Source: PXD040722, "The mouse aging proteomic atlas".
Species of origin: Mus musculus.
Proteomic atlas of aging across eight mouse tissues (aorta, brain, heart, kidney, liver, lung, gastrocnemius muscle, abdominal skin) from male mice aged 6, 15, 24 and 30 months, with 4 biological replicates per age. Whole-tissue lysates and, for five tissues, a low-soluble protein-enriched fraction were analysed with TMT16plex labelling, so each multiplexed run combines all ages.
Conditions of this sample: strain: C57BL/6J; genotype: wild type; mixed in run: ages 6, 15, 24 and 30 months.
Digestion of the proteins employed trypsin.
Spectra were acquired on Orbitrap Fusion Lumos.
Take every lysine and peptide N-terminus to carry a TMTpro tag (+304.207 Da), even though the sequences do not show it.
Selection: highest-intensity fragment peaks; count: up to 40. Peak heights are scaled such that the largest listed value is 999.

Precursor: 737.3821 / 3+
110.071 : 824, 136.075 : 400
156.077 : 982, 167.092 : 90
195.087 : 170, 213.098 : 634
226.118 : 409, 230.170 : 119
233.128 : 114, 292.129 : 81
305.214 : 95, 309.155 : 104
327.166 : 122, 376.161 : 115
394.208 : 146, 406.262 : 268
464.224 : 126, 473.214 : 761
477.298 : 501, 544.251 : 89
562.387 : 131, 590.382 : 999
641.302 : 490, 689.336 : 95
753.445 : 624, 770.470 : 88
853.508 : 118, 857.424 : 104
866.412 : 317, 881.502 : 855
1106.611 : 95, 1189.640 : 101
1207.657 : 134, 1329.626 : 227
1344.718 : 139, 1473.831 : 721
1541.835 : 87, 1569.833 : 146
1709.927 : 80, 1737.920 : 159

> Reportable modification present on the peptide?
No modifications to list.

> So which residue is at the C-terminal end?
Histidine, i.e. H.

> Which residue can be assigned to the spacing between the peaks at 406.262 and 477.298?
The observed gap, 71.036, agrees with the residue mass of alanine (A), 71.037.

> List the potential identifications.
TAIYQPQTHPQPAPYGH
Conf.: near certain

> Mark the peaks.
110.071,Imm-H
136.075,Imm-Y
156.077,y1+
195.087,y2-H2O+
213.098,y2+
226.118,QP internal
292.129,YQ internal
305.214,whole tag
309.155,PQT-H2O internal
327.166,PQT internal
376.161,y3+
394.208,PQPA internal
406.262,b1+
464.224,PQTH internal
473.214,y4+
477.298,b2+
544.251,y5+
562.387,a3+
590.382,b3+
641.302,y6+
689.336,PQTHPQ internal
753.445,b4+
853.508,a5+
866.412,y8+
881.502,b5+
1106.611,b7+
1207.657,b8+
1329.626,y12+
1344.718,b9+
1541.835,a11+
1569.833,b11+
1709.927,a13+
1737.920,b13+

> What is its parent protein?
Fibronectin (Fn1, P11276), residues 291 to 307.

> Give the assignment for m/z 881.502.
Ion: b5+. m/z: 881.502. Corresponds to the first 5 residues (TAIYQ), charge 1+.

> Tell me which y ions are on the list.
y1, y2, y3, y4, y5, y6, y8 and y12.